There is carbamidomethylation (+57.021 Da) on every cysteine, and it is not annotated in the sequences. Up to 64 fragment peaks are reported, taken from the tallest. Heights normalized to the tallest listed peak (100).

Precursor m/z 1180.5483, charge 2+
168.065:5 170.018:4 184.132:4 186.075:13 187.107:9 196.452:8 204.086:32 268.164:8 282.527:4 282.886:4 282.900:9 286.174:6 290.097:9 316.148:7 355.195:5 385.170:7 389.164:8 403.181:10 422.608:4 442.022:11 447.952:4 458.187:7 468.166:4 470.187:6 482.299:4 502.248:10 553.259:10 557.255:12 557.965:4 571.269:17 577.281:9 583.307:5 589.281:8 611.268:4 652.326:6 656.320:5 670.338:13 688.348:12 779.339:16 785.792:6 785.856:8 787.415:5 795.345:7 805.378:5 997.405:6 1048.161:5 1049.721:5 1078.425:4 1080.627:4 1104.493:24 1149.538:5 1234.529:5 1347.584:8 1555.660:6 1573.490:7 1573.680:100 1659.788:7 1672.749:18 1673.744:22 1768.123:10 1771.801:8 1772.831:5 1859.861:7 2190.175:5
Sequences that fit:
1. VSSDLSVVPENEPLDSDTEAEK	0.90
Modifications: none
Share of listed intensity explained: 55%
Bonds covered: 10 of 21
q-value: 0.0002
Source protein: Myosin IXB (MYO9B, A0A671YTT9)
Species: Sparus aurata
Identified fragments:
168.065 5 ?
170.018 4 ?
184.132 4 ?
186.075 13 ?
187.107 9 b_2
196.452 8 ?
204.086 32 ?
268.164 8 internal-SVV-H2O
282.527 4 ?
282.886 4 ?
282.900 9 ?
286.174 6 internal-SVV
290.097 9 internal-SSD
316.148 7 internal-SDL
355.195 5 ?
385.170 7 ?
389.164 8 b_4
403.181 10 internal-SSDL
422.608 4 ?
442.022 11 ?
447.952 4 ?
458.187 7 ?
468.166 4 ?
470.187 6 internal-PENE
482.299 4 ?
502.248 10 b_5
553.259 10 ?
557.255 12 ?
557.965 4 ?
571.269 17 b_6-H2O
577.281 9 y_5
583.307 5 ?
589.281 8 b_6
611.268 4 ?
652.326 6 ?
656.320 5 ?
670.338 13 b_7-H2O
688.348 12 b_7
779.339 16 y_7
785.792 6 ?
785.856 8 ?
787.415 5 b_8
795.345 7 ?
805.378 5 ?
997.405 6 ?
1048.161 5 ?
1049.721 5 ?
1078.425 4 ?
1080.627 4 ?
1104.493 24 y_10
1149.538 5 ?
1234.529 5 ?
1347.584 8 y_12
1555.660 6 y_14-H2O
1573.490 7 ?
1573.680 100 y_14
1659.788 7 ?
1672.749 18 y_15
1673.744 22 y_15 M+1
1768.123 10 ?
1771.801 8 y_16
1772.831 5 ?
1859.861 7 ?
2190.175 5 ?

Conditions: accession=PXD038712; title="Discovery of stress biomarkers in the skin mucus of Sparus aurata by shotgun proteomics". The biological source of the sample is Sparus aurata. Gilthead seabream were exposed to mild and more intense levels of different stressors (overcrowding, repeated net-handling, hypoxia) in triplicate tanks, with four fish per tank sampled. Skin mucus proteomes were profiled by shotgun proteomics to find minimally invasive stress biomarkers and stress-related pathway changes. The sample: material: skin mucus; treatment: hypoxia. Digest: trypsin. The instrument used was Q Exactive.